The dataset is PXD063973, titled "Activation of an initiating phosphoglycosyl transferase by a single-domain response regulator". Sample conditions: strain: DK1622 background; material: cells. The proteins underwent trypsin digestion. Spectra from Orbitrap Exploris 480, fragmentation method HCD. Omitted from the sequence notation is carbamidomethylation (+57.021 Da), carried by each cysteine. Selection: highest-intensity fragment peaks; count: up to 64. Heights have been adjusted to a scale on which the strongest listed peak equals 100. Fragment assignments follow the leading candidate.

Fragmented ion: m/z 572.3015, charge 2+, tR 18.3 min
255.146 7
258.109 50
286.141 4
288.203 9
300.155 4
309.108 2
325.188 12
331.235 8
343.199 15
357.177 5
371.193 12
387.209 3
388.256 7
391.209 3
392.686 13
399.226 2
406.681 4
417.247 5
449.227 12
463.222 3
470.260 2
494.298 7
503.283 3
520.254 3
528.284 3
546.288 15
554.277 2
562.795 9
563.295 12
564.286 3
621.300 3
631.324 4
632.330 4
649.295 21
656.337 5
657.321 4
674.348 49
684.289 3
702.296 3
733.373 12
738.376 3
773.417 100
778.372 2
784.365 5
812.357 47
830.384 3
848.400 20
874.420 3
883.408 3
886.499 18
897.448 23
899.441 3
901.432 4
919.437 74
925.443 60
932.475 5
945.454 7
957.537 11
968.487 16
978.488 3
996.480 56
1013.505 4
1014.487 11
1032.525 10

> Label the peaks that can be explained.
y(2)+ +IR (288.203), y(3)+ +E (417.247), y(4)+ +E (546.288), y(5)+ +Q (674.348), y(6)+ +V (773.417), y(6)++ (387.209), y(7)+ +I (886.499), y(8)+ +A (957.537), b(3)+ +ADA (258.109), b(4)+ +I (371.193), b(5)+ +V (470.260), y(5)-H2O+ (656.337), y(5)-NH3+ (657.321), a(4)+ (343.199), precursor-H2O++ (563.295), internal DAI (300.155), internal VQE (357.177), internal DAIV (399.226)

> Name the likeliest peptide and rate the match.
ADAIVQEEIR
Reliability: 0.99

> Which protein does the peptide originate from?
GMP synthase [glutamine-hydrolyzing] (guaA, Q1D5W6), residues 419 to 428.

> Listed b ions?
b3, b4 and b5.